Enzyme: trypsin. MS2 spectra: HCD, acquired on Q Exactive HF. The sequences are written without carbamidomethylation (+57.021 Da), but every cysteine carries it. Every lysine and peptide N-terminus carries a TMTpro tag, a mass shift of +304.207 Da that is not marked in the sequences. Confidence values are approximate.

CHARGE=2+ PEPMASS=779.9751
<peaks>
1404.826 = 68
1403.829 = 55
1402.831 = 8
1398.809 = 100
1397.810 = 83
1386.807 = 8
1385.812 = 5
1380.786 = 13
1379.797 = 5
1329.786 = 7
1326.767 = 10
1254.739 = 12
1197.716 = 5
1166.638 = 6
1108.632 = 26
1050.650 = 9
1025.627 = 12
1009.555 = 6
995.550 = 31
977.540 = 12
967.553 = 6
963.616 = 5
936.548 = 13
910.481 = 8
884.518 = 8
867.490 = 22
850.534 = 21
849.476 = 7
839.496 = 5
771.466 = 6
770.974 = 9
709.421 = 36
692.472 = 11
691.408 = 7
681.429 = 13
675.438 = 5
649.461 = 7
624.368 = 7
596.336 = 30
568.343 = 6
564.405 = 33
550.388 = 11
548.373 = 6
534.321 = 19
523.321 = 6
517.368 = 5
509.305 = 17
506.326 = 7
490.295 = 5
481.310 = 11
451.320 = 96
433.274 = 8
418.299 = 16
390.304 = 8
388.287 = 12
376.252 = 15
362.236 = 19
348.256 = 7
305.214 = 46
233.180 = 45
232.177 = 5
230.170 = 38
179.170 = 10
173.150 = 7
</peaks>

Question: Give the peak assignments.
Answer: cleaved tag = 305.214, b1 = 362.236, y1 = 451.320, a2 = 481.310, b2 = 509.305, y2 = 564.405, a3 = 568.343, b3 = 596.336, y3-NH3 = 675.438, a4 = 681.429, b4-H2O = 691.408, b4 = 709.421, parent-H2O^2 = 770.974, parent-NH3^2 = 771.466, a6 = 839.496, b6-H2O = 849.476, y5 = 850.534, b6 = 867.490, y6 = 963.616, a7 = 967.553, b7-H2O = 977.540, b7 = 995.550, y7 = 1050.650, b8 = 1108.632, y8 = 1197.716

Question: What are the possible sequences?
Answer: GFSLASQLK
ID confidence: 99%

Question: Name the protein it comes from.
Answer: Unconventional myosin-XVIIIa (MYO18A, Q92614), residues 359 to 367.